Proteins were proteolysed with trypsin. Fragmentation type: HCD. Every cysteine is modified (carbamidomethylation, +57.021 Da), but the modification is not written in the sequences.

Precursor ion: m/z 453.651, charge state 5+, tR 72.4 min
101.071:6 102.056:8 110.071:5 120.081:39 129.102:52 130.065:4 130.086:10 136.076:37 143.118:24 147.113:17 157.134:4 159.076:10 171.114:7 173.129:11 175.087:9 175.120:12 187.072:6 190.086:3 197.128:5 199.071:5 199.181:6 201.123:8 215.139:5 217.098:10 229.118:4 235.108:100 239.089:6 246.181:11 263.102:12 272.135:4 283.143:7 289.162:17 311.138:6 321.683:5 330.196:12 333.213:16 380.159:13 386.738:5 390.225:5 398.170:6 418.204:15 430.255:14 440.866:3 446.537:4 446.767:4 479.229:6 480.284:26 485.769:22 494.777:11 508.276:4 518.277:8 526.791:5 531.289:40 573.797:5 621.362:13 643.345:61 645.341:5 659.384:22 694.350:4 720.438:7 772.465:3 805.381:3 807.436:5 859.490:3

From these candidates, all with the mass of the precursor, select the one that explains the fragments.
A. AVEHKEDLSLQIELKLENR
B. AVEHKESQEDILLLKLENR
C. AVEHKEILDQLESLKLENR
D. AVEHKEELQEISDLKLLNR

C
Match counts for b and y ions: 10 for A, 10 for B, 15 for C and 4 for D.

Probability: 99%
Peak assignments: {"101.071": "imm Q", "102.056": "imm E", "110.071": "imm H", "143.118": "a2", "171.114": "b2", "175.120": "y1", "272.135": "y2-NH3", "289.162": "y2", "321.683": "y5-NH3++", "330.196": "y5++", "386.738": "y6++", "418.204": "y3", "430.255": "y7++", "485.769": "y8-H2O++", "494.777": "y8++", "518.277": "b9++", "531.289": "y4", "573.797": "b10-NH3++", "659.384": "y5", "694.350": "b6", "772.465": "y6", "807.436": "b7", "859.490": "y7"}